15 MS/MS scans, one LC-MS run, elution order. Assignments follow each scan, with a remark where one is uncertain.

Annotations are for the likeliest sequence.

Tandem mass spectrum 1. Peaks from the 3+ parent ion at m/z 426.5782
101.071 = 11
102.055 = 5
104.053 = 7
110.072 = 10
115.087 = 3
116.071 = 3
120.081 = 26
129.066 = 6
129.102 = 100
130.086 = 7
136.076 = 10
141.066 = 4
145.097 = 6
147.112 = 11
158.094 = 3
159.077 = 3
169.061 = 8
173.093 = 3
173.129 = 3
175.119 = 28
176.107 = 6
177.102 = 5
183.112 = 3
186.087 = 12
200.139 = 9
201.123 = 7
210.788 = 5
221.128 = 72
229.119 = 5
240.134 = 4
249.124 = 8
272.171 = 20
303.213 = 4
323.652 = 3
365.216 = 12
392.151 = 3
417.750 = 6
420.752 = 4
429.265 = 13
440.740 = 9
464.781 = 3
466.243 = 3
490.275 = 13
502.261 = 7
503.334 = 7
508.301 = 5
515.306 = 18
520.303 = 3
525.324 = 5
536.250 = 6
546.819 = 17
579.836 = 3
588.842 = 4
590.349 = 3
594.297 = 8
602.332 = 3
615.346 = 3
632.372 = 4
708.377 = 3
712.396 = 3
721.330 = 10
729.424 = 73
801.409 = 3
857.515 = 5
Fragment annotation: 175.119: y1+ | 503.334: y4+ | 632.372: y5+ | 729.424: y6+ | 365.216: y6++ | 857.515: y7+ | 429.265: y7++ | 464.781: y8++ | 515.306: y9++ | 588.842: y10++ | 249.124: b2+ | 158.094: y1-NH3+ | 200.139: y3-NH3++ | 615.346: y5-NH3+ | 712.396: y6-NH3+ | 420.752: y7-NH3++ | 579.836: y10-H2O++ | 221.128: a2+ | 145.097: internal-TA-CO | 173.093: internal-TA | 102.055: immonium E | 120.081: immonium F
Call: TFTAKPESVK[Methyl]R
Match probability: 0.40
Could also be: TFTAKPE[Methyl]SVKR, probability 0.30
Same sequence; the site is what is uncertain.

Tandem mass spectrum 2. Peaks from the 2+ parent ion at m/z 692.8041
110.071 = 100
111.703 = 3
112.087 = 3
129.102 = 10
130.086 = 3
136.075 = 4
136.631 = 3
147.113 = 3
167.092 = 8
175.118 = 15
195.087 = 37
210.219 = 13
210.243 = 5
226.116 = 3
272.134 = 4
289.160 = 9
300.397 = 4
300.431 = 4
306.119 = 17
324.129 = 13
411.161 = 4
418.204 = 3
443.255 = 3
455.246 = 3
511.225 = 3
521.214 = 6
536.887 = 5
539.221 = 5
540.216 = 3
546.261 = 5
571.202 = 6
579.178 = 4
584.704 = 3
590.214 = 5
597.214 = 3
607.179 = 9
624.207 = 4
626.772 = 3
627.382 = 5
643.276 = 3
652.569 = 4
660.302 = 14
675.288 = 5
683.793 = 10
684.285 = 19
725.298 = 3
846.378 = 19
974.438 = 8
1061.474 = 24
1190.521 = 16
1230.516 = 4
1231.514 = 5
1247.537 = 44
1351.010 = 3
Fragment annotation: 175.118: y1+ | 289.160: y2+ | 546.261: y4+ | 660.302: y5+ | 846.378: y6+ | 974.438: y7+ | 1061.474: y8+ | 1190.521: y9+ | 1247.537: y10+ | 195.087: b2+ | 324.129: b3+ | 411.161: b4+ | 539.221: b5+ | 725.298: b6+ | 272.134: y2-NH3+ | 643.276: y5-NH3+ | 1230.516: y10-NH3+ | 306.119: b3-H2O+ | 521.214: b5-H2O+ | 540.216: b9-NH3++ | 167.092: a2+ | 511.225: a5+ | 683.793: parent-H2O++ | 684.285: parent-NH3++ | 110.071: immonium H | 112.087: immonium R-NH3 | 1231.514: y10-NH3+ iso1
Call: HGESQWNNE[Methyl]NR
Match probability: 0.70
Could also be: none

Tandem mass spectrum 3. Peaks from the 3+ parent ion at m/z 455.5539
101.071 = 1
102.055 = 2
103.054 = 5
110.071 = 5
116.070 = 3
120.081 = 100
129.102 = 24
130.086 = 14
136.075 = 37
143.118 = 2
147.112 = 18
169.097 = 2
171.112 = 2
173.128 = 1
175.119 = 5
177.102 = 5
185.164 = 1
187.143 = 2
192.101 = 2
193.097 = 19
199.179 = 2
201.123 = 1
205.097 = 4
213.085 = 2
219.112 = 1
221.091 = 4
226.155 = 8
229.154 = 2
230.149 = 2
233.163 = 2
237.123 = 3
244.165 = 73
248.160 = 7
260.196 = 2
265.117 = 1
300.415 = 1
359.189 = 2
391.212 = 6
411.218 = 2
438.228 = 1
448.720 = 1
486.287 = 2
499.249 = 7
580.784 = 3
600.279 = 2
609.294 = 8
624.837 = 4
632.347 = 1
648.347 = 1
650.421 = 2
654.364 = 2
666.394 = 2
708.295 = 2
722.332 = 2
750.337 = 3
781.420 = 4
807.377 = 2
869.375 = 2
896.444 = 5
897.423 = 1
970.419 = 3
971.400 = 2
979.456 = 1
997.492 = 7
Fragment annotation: no assignments
Call: unidentified

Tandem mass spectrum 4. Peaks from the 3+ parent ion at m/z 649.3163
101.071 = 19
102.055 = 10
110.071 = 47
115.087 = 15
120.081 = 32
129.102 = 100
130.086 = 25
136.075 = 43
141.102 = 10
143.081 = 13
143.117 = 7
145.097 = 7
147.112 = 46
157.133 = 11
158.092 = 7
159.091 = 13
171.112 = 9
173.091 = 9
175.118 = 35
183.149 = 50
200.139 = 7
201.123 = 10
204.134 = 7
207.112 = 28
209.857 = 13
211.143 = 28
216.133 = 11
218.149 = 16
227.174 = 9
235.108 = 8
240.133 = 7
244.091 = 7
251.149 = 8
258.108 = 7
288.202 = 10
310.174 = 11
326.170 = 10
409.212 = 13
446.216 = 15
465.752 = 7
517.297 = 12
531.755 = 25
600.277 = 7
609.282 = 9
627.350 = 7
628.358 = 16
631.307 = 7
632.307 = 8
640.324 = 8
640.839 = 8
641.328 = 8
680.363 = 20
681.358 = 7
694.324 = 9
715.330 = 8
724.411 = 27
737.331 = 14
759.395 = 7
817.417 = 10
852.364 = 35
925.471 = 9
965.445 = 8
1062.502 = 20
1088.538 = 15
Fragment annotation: no assignments
Call: no confident match

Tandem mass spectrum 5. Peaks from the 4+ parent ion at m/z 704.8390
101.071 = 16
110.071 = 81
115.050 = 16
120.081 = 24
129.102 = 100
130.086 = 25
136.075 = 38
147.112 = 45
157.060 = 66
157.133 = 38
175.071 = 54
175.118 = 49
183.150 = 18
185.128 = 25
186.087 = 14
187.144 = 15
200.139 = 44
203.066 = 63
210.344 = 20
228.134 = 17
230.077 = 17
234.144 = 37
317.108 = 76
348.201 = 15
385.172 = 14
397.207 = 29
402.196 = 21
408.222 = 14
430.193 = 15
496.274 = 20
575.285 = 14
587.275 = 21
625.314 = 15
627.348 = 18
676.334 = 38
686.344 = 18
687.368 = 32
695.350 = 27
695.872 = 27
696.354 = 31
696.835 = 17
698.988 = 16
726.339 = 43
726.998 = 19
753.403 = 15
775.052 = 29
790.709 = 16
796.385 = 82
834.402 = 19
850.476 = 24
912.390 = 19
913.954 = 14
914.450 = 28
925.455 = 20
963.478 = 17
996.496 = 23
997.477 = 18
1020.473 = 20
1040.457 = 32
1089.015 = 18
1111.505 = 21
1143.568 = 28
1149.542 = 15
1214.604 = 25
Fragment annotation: 147.112: y1+ | 234.144: y2+ | 397.207: y3+ | 496.274: y4+ | 625.314: y5+ | 925.455: y8+ | 996.496: y9+ | 1143.568: y10+ | 1214.604: y11+ | 676.334: y12++ | 1089.015: y19++ | 726.339: y19+++ | 796.385: y21+++ | 203.066: b2+ | 317.108: b3+ | 430.193: b4+ | 1020.473: b9+ | 129.102: y1-H2O+ | 130.086: y1-NH3+ | 175.071: a2+ | 402.196: a4+ | 200.139: internal-NL-CO | 228.134: internal-NL | 230.077: internal-DN | 348.201: internal-PLH | 101.071: immonium Q | 110.071: immonium H | 120.081: immonium F | 136.075: immonium Y
Call: SDNLPLHENGM[Oxidation]QIHAFAGDKQ[Deamidated]VYSK
Match probability: 0.95
Could also be: none

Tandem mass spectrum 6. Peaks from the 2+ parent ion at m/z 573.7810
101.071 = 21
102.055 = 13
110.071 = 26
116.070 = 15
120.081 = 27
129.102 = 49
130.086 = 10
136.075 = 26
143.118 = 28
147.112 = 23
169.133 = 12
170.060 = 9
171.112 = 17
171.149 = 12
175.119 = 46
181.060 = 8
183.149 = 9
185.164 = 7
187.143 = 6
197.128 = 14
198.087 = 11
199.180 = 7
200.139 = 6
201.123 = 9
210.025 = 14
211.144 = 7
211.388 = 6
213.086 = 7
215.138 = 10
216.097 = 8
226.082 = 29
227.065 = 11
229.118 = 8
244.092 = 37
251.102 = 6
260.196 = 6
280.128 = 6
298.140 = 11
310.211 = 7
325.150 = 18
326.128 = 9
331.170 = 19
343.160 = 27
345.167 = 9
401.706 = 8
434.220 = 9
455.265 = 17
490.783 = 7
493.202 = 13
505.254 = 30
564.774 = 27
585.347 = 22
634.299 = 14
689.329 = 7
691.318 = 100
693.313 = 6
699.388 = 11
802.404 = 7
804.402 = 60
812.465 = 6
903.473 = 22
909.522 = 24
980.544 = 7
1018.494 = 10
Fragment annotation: no assignments
Call: unknown

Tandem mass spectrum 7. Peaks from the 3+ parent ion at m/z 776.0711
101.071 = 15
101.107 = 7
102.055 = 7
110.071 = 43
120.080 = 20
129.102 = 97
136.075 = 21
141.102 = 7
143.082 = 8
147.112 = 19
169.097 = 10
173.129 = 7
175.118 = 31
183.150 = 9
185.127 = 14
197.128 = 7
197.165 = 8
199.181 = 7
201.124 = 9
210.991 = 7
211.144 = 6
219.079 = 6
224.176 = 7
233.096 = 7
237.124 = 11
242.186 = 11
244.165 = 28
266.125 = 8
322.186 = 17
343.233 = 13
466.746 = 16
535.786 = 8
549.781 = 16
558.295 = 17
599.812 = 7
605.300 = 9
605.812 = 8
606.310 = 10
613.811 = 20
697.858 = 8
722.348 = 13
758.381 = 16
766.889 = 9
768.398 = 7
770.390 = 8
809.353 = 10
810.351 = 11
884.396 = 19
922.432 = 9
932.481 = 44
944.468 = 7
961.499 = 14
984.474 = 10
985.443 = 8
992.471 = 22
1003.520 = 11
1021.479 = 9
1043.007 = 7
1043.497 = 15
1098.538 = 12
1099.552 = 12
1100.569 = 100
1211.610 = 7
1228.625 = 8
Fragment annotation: no assignments
Call: not identified

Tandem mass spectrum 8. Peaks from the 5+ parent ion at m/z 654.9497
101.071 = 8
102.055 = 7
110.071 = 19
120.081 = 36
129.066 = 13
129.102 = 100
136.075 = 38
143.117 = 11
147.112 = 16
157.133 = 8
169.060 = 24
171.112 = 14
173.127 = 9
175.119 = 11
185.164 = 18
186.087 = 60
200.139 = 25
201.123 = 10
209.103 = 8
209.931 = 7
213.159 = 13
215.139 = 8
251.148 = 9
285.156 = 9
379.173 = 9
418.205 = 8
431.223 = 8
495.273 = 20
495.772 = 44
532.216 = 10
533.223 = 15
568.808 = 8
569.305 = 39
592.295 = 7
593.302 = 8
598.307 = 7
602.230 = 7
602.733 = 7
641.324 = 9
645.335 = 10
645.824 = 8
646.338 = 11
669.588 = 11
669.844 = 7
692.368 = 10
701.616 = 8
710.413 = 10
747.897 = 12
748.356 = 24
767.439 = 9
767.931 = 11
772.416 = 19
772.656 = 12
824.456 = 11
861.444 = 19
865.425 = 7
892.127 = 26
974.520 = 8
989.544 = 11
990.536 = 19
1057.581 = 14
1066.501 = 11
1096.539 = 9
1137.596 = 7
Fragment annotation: no assignments
Call: unknown

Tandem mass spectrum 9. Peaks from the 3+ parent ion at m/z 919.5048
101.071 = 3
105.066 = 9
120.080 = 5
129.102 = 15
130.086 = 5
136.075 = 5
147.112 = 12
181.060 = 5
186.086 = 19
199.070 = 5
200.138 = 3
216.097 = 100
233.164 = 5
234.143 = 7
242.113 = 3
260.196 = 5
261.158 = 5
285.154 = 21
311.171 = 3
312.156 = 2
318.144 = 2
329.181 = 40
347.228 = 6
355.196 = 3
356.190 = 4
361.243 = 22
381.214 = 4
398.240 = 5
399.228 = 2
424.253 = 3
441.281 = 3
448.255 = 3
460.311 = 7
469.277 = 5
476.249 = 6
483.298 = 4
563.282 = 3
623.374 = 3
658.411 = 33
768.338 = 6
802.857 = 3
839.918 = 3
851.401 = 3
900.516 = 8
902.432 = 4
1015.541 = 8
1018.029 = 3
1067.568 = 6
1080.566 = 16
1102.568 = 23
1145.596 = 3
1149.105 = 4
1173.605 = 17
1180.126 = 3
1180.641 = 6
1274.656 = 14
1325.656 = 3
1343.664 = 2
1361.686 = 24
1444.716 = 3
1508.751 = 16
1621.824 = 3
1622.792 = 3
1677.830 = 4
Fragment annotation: no assignments
Call: no reliable match

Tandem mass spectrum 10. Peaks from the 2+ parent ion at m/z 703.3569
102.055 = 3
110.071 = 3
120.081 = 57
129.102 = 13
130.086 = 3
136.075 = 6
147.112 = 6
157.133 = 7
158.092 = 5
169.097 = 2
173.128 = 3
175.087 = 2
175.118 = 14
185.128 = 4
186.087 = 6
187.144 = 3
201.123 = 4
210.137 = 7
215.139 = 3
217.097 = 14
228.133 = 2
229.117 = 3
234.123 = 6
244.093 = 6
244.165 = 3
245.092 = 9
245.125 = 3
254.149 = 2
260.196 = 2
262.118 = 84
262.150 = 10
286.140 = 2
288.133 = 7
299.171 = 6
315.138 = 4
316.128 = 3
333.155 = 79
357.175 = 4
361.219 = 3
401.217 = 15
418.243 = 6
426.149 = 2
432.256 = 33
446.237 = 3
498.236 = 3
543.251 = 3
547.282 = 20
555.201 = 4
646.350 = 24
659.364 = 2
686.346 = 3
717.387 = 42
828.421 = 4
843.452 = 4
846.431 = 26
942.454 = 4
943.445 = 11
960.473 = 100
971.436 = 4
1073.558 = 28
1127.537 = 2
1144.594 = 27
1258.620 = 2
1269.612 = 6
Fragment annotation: no assignments
Call: unknown

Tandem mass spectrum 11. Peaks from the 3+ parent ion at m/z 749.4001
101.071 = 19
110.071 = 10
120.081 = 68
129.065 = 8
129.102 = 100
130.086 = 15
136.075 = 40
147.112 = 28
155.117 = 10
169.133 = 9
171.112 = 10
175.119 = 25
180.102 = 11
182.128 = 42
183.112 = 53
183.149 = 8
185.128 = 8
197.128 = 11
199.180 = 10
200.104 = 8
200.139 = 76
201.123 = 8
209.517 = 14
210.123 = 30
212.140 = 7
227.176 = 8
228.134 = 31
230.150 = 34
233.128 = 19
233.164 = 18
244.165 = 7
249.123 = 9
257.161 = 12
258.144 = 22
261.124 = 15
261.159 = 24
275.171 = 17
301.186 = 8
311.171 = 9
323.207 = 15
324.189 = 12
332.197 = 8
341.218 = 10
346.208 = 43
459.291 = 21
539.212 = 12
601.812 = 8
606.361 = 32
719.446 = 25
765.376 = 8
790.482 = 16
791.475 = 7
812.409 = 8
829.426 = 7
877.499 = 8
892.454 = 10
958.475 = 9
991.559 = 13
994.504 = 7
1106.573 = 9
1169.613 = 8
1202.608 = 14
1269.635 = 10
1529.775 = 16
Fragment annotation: no assignments
Call: no reliable match

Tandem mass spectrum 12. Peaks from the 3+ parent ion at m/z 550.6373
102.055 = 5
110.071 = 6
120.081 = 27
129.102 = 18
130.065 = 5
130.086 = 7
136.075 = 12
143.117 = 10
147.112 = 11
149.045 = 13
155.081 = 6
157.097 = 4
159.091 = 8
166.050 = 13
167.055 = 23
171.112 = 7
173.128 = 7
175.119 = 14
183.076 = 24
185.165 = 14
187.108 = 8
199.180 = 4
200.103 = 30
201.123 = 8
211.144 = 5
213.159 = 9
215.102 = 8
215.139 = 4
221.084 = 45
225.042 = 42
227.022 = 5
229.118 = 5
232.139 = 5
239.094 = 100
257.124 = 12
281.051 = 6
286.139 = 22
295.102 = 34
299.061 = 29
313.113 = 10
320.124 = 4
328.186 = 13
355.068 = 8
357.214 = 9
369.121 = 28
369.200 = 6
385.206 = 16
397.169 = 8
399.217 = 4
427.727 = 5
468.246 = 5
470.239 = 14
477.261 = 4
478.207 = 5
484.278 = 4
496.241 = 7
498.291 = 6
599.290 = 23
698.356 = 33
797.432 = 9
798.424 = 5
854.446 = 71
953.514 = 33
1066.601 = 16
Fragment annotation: 175.119: y1+ | 232.139: y2+ | 369.200: y3+ | 599.290: y5+ | 698.356: y6+ | 797.432: y7+ | 399.217: y7++ | 854.446: y8+ | 427.727: y8++ | 953.514: y9+ | 477.261: y9++ | 1066.601: y10+ | 200.103: b2+ | 257.124: b3+ | 183.076: b2-NH3+ | 286.139: internal-GLN[Deamidated] | 328.186: internal-LN[Deamidated]V | 385.206: internal-GLN[Deamidated]V | 102.055: immonium E | 110.071: immonium H
Call: AQGLN[Deamidated]VLVGVVETHGR
Match probability: 0.90
Could also be: none

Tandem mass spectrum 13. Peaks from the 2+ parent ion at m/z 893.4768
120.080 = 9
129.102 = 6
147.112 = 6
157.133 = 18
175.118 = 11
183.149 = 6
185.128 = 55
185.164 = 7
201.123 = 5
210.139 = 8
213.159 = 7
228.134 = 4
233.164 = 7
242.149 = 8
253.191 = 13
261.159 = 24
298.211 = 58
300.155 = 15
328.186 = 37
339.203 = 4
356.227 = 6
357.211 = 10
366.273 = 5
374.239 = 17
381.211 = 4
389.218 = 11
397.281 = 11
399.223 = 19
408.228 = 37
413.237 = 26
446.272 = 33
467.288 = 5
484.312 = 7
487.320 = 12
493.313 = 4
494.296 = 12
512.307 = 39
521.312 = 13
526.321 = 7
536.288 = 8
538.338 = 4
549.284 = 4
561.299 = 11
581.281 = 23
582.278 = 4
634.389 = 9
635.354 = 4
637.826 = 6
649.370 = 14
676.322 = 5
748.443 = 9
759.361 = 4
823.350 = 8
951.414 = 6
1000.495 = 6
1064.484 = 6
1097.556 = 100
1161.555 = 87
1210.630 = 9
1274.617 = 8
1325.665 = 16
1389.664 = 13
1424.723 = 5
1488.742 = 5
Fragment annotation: no assignments
Call: unknown

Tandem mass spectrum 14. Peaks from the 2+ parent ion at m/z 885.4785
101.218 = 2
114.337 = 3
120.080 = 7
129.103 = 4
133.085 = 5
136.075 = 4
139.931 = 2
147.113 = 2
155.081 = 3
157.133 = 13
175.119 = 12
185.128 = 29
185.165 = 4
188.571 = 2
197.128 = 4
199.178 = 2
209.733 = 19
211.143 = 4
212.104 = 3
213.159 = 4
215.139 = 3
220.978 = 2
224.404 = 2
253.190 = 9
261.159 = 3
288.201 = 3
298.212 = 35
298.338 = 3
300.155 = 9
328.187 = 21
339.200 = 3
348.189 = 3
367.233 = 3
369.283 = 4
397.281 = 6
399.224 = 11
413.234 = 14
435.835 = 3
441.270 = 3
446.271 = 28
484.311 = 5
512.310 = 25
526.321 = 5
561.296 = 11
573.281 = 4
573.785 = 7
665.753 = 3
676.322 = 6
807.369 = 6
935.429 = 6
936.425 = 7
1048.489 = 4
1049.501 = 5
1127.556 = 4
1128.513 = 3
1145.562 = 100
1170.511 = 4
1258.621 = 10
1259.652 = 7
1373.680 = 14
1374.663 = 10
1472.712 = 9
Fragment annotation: no assignments
Call: no peptide assigned

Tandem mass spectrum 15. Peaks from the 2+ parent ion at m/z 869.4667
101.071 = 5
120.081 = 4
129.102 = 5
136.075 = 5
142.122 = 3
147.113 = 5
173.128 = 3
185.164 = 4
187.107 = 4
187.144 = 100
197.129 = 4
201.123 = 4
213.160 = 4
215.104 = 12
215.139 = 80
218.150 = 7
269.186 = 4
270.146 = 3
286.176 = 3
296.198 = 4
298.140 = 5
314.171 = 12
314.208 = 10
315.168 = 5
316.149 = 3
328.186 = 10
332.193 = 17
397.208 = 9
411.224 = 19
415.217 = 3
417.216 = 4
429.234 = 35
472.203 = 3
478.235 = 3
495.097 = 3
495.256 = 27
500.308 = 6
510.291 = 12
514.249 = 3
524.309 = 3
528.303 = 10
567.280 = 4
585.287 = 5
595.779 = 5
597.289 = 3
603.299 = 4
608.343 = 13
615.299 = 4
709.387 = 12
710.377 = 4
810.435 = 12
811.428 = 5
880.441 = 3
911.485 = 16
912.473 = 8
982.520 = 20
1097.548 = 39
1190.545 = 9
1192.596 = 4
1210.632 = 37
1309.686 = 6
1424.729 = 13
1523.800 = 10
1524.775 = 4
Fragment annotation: no assignments
Call: not identified

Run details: Digestion protease: trypsin. Spectra were acquired on Q Exactive HF.